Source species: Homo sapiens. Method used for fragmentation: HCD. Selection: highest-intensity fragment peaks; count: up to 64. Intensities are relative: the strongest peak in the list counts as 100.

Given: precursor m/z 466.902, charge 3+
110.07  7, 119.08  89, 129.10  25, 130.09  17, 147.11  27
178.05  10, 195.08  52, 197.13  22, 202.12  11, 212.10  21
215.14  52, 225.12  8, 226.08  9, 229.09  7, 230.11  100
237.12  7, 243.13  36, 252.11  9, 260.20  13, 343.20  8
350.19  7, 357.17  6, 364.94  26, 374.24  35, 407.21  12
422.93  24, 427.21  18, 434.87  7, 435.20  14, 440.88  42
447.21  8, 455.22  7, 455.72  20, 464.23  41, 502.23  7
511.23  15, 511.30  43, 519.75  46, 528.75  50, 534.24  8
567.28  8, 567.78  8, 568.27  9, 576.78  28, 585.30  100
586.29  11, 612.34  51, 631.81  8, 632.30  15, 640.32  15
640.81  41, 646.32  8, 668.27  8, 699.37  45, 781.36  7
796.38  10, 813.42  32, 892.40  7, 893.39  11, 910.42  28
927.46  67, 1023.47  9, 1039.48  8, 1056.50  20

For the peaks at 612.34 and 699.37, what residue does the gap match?
gap=87.03; residue=serine (S); residue mass=87.03

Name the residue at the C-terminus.
Residue: lysine (K).

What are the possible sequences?
TQLENNSTHNLK (confident)

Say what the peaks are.
585.30 is y10++, 230.11 is b2, 927.46 is y8, 215.14 is int LE-CO, 612.34 is y5, 528.75 is y9++, 519.75 is y9-H2O++, 699.37 is y6, 511.30 is y4, 464.23 is y8++, 640.81 is y11-NH3++, 243.13 is int LE, 374.24 is y3, 813.42 is y7, 576.78 is y10-NH3++, 147.11 is y1, 129.10 is y1-H2O, 212.10 is b2-H2O, 455.72 is y8-NH3++, 1056.50 is y9, 130.09 is y1-NH3, 640.32 is y11-H2O++, 260.20 is y2, 407.21 is y7++, 202.12 is a2, 252.11 is int HN, 568.27 is b5-H2O, 1039.48 is y9-NH3, 225.12 is int LE-H2O, 343.20 is b3, 229.09 is int NN, 455.22 is y8-H2O++, 110.07 is imm H, 350.19 is y6++, 357.17 is int LEN